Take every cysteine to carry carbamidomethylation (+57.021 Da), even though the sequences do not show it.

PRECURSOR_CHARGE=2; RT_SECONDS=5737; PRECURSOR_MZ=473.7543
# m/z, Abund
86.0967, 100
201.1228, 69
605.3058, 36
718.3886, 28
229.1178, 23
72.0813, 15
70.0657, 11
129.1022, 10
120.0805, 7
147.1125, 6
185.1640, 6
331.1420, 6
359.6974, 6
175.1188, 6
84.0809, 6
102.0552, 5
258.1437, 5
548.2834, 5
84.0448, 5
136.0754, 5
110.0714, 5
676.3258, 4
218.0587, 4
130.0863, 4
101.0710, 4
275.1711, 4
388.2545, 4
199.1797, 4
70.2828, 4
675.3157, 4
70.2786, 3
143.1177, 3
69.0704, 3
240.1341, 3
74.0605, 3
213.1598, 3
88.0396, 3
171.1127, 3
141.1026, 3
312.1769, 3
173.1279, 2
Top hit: DLIGCLQK (secure, 99%)
Monoisotopic mass: 945.4954 Da | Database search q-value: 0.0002 | Source protein: Nucleolar complex protein 2 homolog (NOC2L, Q9Y3T9) | Protein positions: 214-221 | Residues the ladder does not order: D1-L2
Peak assignments:
86.0967	immonium L/I
201.1228	a(2)
605.3058	y(5)
718.3886	y(6)
229.1178	b(2)
129.1022	y(1)-H2O
147.1125	y(1)
331.1420	int IGC
359.6974	y(6) 2+
84.0809	immonium K-NH3
258.1437	y(2)-NH3
548.2834	y(4)
84.0448	immonium Q-NH3
218.0587	int GC
130.0863	y(1)-NH3
101.0710	immonium Q
275.1711	y(2)
388.2545	y(3)
143.1177	int IG-CO
88.0396	a(1)
171.1127	int IG

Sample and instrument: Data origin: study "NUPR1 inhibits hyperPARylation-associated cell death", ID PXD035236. organism=Homo sapiens. Sample conditions: strain: MiaPaCa-2; material: cell lysate immunoprecipitate; genotype: GFP-NUPR1 overexpression; treatment: glucose starvation; time: 24 h; extract: anti-GFP immunoprecipitation (GFP-Trap). The enzyme used for digestion was trypsin. Peptides were fragmented with HCD and the spectra were recorded on Q Exactive Plus.